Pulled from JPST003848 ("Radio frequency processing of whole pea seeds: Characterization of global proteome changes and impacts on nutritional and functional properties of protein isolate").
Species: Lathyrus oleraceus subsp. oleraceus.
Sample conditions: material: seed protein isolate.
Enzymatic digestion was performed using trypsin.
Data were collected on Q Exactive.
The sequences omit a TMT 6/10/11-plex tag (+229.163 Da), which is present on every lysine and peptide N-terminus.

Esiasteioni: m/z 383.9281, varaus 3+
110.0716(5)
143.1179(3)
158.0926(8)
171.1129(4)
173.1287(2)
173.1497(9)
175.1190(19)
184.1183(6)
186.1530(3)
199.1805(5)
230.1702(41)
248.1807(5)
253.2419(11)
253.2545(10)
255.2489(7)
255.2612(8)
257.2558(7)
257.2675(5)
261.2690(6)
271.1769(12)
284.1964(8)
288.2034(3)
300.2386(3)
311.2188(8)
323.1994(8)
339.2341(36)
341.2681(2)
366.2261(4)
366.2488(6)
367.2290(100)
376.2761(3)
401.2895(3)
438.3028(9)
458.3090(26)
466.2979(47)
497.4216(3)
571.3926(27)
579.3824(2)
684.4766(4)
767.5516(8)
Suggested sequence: HVLLGLLR
Posterior probability: 75%
Alternatives: HVILGLLR 25%
Precursor neutral mass: 1148.762 Da
Fragment assignments (first sequence):
367.2290 b1
466.2979 b2
230.1702 cleaved tag
339.2341 a1
571.3926 y5
458.3090 y4
175.1190 y1
271.1769 y2-NH3
438.3028 a2
284.1964 int LLG
158.0926 y1-NH3
184.1183 b1 2+
110.0716 Imm-H
171.1129 int LG
684.4766 y6
143.1179 int LG-CO
288.2034 y2
401.2895 y3
579.3824 b3